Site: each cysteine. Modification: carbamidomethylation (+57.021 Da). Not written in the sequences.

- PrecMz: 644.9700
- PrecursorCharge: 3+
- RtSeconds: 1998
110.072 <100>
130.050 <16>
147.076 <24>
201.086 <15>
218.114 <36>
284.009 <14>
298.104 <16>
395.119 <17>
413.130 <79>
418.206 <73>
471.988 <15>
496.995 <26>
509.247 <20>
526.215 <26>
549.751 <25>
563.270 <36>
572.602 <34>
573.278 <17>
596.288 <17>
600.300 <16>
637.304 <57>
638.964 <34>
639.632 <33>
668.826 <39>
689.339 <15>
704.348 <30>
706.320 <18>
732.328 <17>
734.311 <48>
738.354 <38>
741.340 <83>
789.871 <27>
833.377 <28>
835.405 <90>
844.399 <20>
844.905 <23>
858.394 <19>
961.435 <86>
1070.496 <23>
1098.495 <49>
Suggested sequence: [-17.0265]-QGEDLAHVQHPTGAGPHAQ
Probability: 0.99
Alternatives: none close
Modified residues: cyclisation to pyroglutamate on the N-terminus; Explained intensity: 81%; Bonds covered: 15 of 18; Neutral mass: 1931.888 Da; Order not shown by the fragments: Q1-E3, G13-A14
Fragment matches: [(147.076, "y1 +Q"), (218.114, "y2 +A"), (509.247, "y5 +GPH"), (637.304, "y7 +GA"), (738.354, "y8 +T"), (835.405, "y9 +P"), (418.206, "y9++"), (600.300, "y12++ +VQH"), (668.826, "y13++ +H"), (704.348, "y14++ +A"), (298.104, "b3 +[-17.0265]-QGE"), (413.130, "b4 +D"), (526.215, "b5 +L"), (734.311, "b7 +AH"), (833.377, "b8 +V"), (961.435, "b9 +Q"), (1098.495, "b10 +H"), (549.751, "b10++"), (741.340, "b15++"), (789.871, "b16++ +P"), (858.394, "b17++ +H"), (130.050, "y1-NH3"), (201.086, "y2-NH3"), (395.119, "b4-H2O"), (706.320, "a7"), (1070.496, "a10"), (638.964, "precursor-H2O+++"), (110.072, "H immonium")]

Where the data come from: Sample from Homo sapiens. Fragmented by HCD.